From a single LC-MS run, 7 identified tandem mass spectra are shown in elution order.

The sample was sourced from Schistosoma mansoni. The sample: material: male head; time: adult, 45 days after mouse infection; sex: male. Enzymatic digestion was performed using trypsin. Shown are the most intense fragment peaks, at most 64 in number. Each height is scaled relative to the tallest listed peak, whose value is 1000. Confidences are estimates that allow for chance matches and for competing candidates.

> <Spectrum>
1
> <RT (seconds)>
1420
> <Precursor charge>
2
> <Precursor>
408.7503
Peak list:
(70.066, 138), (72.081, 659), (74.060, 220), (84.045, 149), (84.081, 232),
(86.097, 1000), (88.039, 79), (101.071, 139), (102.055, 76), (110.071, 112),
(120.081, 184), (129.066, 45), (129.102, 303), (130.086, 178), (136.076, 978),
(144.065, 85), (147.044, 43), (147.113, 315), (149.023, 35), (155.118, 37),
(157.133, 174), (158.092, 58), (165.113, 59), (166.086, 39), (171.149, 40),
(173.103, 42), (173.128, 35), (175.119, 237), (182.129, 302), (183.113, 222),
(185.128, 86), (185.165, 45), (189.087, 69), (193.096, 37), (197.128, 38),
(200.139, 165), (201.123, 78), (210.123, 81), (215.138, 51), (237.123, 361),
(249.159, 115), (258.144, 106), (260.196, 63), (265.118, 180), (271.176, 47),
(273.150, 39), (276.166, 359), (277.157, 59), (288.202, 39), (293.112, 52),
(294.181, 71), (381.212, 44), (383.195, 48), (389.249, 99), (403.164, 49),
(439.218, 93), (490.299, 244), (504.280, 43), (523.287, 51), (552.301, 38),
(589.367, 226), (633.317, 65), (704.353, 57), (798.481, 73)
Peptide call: QVVTTLR
Match confidence: high
Backbone bonds with an ion: 5 of 6
Protein: Microtubule-associated protein RP/EB family member 1 (G4VQH7)
Neutral mass: 815.486 Da
Annotation: [(86.097, "imm L/I"), (72.081, "imm V"), (490.299, "y4+"), (175.119, "y1+"), (589.367, "y5+"), (74.060, "imm T"), (200.139, "a2+"), (84.045, "imm Q-NH3"), (101.071, "a1+"), (389.249, "y3+"), (210.123, "b2-H2O+"), (158.092, "y1-NH3+"), (271.176, "y2-NH3+"), (288.202, "y2+")]

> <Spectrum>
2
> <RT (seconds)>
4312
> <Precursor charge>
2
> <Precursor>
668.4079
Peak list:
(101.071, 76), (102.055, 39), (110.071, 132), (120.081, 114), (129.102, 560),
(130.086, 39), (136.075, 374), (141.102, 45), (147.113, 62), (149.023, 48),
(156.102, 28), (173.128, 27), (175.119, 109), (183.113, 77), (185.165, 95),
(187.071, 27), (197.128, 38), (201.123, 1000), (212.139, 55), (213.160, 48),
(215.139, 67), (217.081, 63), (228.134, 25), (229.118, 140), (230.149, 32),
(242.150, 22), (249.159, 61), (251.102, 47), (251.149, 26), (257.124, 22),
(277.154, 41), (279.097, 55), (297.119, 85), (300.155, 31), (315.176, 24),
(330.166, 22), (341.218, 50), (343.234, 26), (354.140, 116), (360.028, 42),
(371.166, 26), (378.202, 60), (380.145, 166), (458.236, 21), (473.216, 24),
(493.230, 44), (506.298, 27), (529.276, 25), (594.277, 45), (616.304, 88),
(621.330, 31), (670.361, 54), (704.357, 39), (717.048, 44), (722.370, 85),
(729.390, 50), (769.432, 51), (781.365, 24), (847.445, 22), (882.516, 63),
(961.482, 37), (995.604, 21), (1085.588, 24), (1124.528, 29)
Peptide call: LVQILVHTGVTR
Match confidence: fairly high
Backbone bonds with an ion: 6 of 11
Protein: Rab GDP dissociation inhibitor (G4VC26)
Neutral mass: 1334.801 Da
Annotation: [(110.071, "imm H"), (175.119, "y1+"), (185.165, "a2+"), (101.071, "imm Q"), (882.516, "y8+"), (670.361, "y6+"), (769.432, "y7+"), (341.218, "b3+"), (213.160, "b2+"), (995.604, "y9+")]

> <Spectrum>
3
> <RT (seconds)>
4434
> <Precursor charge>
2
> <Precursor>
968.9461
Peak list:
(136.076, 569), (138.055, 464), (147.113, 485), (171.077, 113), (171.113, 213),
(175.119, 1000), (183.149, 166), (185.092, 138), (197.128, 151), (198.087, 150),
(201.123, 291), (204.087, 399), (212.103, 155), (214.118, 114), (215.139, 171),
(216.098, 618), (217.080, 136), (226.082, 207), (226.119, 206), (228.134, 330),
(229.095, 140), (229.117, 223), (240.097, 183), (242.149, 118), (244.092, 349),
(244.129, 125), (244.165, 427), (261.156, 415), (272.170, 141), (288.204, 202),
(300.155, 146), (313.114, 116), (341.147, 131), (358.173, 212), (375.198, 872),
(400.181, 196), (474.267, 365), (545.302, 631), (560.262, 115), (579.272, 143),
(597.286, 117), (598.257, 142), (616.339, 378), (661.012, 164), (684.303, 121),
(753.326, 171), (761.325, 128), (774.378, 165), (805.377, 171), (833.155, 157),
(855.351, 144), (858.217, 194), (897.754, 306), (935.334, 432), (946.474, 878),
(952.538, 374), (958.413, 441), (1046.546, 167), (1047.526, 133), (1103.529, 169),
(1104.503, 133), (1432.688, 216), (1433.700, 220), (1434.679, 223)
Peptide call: TTNESNMNVGC(cam)LAAVNNK
Match confidence: fairly high
Backbone bonds with an ion: 7 of 17
Protein: Tetraspanin (A0A5K4FD80)
Neutral mass: 1935.878 Da
Annotation: [(946.474, "y9+"), (375.198, "y3+"), (545.302, "y5+"), (147.113, "y1+"), (261.156, "y2+"), (616.339, "y6+"), (474.267, "y4+"), (358.173, "y3-NH3+"), (185.092, "b2-H2O+"), (244.129, "y2-NH3+"), (242.149, "int(AAV)")]

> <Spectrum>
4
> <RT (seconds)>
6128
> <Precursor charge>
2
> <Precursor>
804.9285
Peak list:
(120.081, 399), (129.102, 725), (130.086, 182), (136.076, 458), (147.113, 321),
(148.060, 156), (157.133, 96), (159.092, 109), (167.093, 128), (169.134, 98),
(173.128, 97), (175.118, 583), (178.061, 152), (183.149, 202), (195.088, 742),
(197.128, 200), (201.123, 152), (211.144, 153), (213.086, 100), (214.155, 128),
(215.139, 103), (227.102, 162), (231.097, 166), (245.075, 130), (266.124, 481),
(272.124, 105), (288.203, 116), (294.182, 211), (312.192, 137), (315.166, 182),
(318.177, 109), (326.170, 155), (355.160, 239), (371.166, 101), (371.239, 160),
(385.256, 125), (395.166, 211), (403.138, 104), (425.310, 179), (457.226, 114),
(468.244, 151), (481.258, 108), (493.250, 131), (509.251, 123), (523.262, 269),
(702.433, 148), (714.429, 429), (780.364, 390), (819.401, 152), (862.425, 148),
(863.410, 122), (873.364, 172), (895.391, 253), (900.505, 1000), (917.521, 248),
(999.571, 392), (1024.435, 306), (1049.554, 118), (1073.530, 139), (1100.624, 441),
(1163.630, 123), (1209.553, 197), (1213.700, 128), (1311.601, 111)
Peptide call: GHAEPDIVIM(ox)LVGNK
Match confidence: fairly high
Backbone bonds with an ion: 6 of 14
Neutral mass: 1607.842 Da
Annotation: [(195.088, "b2+"), (129.102, "y1-H2O+"), (266.124, "b3+"), (147.113, "y1+"), (395.166, "b4+"), (130.086, "y1-NH3+"), (819.401, "b8+"), (167.093, "a2+"), (318.177, "y3+")]

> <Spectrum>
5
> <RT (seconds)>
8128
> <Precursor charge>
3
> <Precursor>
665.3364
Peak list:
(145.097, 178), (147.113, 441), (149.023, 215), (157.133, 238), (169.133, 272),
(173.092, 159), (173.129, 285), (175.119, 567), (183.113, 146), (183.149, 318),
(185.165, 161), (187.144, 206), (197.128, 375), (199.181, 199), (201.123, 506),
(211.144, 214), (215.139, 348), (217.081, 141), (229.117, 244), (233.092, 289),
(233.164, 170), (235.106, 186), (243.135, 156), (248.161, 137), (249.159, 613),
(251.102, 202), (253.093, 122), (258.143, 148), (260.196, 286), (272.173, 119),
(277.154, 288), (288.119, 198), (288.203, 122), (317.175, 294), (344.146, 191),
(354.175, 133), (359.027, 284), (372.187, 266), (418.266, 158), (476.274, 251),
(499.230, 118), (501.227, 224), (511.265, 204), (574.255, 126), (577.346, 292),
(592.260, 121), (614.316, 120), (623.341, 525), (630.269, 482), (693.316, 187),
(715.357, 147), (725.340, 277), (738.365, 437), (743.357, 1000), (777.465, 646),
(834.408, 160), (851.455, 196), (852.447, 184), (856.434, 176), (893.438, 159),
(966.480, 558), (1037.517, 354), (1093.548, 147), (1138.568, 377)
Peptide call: GGKEEEIITADLDFSELK
Match confidence: high
Backbone bonds with an ion: 13 of 17
Protein: omega-amidase (A0A5K4F420)
Neutral mass: 1992.987 Da
Annotation: [(743.357, "b7+"), (966.480, "y8+"), (623.341, "y5+"), (630.269, "b6+"), (147.113, "y1+"), (738.365, "y6+"), (1138.568, "y10+"), (1037.517, "y9+"), (260.196, "y2+"), (725.340, "b7-H2O+"), (372.187, "b4+"), (476.274, "y4+"), (501.227, "b5+"), (288.119, "int(TAD)"), (851.455, "y7+"), (344.146, "int(DLD)"), (856.434, "b8+"), (715.357, "a7+"), (354.175, "b4-H2O+")]

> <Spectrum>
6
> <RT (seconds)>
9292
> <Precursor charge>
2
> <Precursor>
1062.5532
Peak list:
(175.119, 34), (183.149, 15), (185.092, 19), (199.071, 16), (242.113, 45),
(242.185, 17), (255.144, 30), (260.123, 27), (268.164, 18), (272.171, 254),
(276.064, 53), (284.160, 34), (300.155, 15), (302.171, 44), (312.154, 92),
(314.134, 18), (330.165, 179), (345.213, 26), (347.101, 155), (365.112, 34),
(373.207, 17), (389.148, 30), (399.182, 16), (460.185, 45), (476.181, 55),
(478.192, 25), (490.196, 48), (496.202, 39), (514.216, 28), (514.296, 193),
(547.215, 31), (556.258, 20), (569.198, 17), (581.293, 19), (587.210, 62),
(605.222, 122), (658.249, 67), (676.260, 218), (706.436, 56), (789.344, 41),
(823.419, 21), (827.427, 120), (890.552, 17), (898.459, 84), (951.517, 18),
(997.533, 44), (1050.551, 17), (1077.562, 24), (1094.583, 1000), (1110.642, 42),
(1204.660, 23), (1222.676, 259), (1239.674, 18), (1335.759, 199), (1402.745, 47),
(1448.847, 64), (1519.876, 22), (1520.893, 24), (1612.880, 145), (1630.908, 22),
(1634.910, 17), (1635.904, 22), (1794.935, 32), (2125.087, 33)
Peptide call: (ac)-SSIC(cam)DALLKPVAPTDIEPR
Match confidence: high
Backbone bonds with an ion: 13 of 18
Protein: L-lactate dehydrogenase (G4VQZ5)
Neutral mass: 2123.092 Da
Annotation: [(1094.583, "y10+"), (1222.676, "y11+"), (272.171, "y2+"), (676.260, "b6+"), (1335.759, "y12+"), (514.296, "y4+"), (330.165, "b3+"), (347.101, "int(C(cam)DA)"), (605.222, "b5+"), (827.427, "y7+"), (312.154, "b3-H2O+"), (898.459, "y8+"), (658.249, "b6-H2O+"), (1448.847, "y13+"), (587.210, "b5-H2O+"), (476.181, "int(SIC(cam)D)"), (276.064, "int(C(cam)D)"), (490.196, "b4+"), (460.185, "int(IC(cam)DA)"), (302.171, "a3+"), (997.533, "y9+"), (789.344, "b7+"), (175.119, "y1+"), (1794.935, "y16+"), (255.144, "y2-NH3+"), (389.148, "int(IC(cam)D)"), (1077.562, "y10-NH3+"), (1204.660, "y11-H2O+"), (1635.904, "y15+ iso1"), (1519.876, "y14+"), (556.258, "int(PTDIE)"), (581.293, "int(PVAPTD)"), (268.164, "int(PVA)"), (314.134, "int(PTD)"), (242.185, "int(LK)"), (1634.910, "y15+"), (199.071, "b2-H2O+"), (300.155, "int(DAL)")]

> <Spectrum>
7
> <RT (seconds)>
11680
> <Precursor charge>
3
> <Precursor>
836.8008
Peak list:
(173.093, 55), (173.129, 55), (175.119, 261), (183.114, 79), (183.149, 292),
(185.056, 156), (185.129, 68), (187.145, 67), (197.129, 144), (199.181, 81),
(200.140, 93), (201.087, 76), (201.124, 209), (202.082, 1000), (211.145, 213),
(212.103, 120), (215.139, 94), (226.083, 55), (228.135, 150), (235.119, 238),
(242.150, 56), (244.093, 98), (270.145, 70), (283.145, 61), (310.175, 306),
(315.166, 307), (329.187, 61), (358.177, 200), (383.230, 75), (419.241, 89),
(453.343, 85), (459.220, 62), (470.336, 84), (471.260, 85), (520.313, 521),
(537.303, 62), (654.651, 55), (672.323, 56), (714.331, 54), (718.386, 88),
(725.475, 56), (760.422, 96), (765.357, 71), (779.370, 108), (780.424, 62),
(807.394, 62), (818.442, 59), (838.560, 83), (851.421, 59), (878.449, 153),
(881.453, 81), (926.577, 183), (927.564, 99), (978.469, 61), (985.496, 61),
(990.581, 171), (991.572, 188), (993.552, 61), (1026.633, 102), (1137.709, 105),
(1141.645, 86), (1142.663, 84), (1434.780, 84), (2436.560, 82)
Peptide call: SNLIDIAPHLAYPLPIM(ox)LPIYK
Match confidence: fairly high
Backbone bonds with an ion: 6 of 21
Neutral mass: 2507.381 Da
Annotation: [(202.082, "b2+"), (520.313, "y4+"), (315.166, "b3+"), (310.175, "y2+"), (358.177, "int(PIM(ox))"), (990.581, "y8+"), (185.056, "b2-NH3+"), (419.241, "int(IAPH)"), (471.260, "int(YPLP)"), (780.424, "y6+")]